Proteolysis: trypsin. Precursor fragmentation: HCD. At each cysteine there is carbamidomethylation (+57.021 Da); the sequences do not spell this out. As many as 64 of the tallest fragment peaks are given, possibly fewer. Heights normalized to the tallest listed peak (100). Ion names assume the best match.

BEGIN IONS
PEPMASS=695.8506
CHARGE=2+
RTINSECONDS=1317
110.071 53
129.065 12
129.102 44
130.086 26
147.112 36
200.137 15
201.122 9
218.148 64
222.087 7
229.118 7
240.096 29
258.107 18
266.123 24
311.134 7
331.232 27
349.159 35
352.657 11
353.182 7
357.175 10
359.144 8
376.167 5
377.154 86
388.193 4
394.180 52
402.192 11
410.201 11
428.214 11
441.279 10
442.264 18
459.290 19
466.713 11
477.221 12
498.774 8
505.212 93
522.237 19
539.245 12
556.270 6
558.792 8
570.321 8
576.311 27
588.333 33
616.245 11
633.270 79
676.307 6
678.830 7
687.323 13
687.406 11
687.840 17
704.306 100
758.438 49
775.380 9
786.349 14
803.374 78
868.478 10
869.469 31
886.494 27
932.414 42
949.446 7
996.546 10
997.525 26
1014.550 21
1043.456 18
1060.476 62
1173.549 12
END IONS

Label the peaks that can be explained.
[(147.112, "y1"), (218.148, "y2"), (331.232, "y3"), (459.290, "y4"), (588.333, "y5"), (687.406, "y6"), (758.438, "y7"), (886.494, "y8"), (1014.550, "y9"), (576.311, "y10(2+)"), (240.096, "b2"), (377.154, "b3"), (505.212, "b4"), (633.270, "b5"), (704.306, "b6"), (352.657, "b6(2+)"), (803.374, "b7"), (402.192, "b7(2+)"), (932.414, "b8"), (466.713, "b8(2+)"), (1060.476, "b9"), (1173.549, "b10"), (129.102, "y1-H2O"), (130.086, "y1-NH3"), (200.137, "y2-H2O"), (201.122, "y2-NH3"), (441.279, "y4-H2O"), (442.264, "y4-NH3"), (570.321, "y5-H2O"), (868.478, "y8-H2O"), (869.469, "y8-NH3"), (996.546, "y9-H2O"), (997.525, "y9-NH3"), (498.774, "y9-H2O(2+)"), (222.087, "b2-H2O"), (359.144, "b3-H2O"), (616.245, "b5-NH3"), (786.349, "b7-NH3"), (1043.456, "b9-NH3"), (349.159, "a3"), (477.221, "a4"), (775.380, "a7"), (229.118, "int VE"), (258.107, "int EQ"), (266.123, "int QH"), (357.175, "int VEQ"), (394.180, "int QHQ"), (428.214, "int QAVE"), (522.237, "int QHQQ"), (110.071, "imm H")]

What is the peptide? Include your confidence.
[Gln->pyro-Glu]-QQHQQAVEQIAK
ID confidence: high
Next best: none

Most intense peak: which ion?
At m/z 704.306: b6, corresponding to the first 6 residues (QQHQQA), charge 1+.

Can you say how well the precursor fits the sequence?
A theoretical m/z of 695.8573 puts the error at -9.6 ppm.

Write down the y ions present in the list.
y1, y2, y3, y4, y5, y6, y7, y8, y9 and y10.